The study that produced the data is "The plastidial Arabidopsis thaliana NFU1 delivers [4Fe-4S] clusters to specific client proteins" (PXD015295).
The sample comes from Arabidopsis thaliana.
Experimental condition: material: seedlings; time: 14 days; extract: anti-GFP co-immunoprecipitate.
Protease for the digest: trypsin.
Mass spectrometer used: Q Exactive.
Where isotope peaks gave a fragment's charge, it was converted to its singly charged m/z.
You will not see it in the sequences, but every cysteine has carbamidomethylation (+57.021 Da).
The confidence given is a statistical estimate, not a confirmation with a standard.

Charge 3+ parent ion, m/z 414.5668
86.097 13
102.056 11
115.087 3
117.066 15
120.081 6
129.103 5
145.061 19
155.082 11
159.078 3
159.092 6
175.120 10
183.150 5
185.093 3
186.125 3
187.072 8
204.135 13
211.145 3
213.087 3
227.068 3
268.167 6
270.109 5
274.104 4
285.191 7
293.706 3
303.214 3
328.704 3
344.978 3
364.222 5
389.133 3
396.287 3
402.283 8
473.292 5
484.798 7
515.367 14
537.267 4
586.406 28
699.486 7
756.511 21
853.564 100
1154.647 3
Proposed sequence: SGEDPGLALVKR
Posterior probability: 0.99
Other possibilities: none in contention
Formula: C53H92N16O18
Mass error: +0.8 ppm
Backbone bonds with an ion: 11 of 11
Labelled peaks:
86.097 13 imm. L/I
102.056 11 imm. E
115.087 3 ?
117.066 15 a2
120.081 6 ?
129.103 5 ?
145.061 19 b2
155.082 11 internal PG
159.078 3 internal GE-CO
159.092 6 ?
175.120 10 y1
183.150 5 ?
185.093 3 internal DP-CO
186.125 3 ?
187.072 8 internal GE
204.135 13 ?
211.145 3 ?
213.087 3 internal DP
227.068 3 ?
268.167 6 internal PGL
270.109 5 internal DPG
274.104 4 b3
285.191 7 y5-NH3^2
293.706 3 y5^2
303.214 3 y2
328.704 3 ?
344.978 3 ?
364.222 5 ?
389.133 3 b4
396.287 3 ?
402.283 8 y3
473.292 5 ?
484.798 7 y9^2
515.367 14 y4
537.267 4 ?
586.406 28 y5
699.486 7 y6
756.511 21 y7
853.564 100 y8
1154.647 3 y11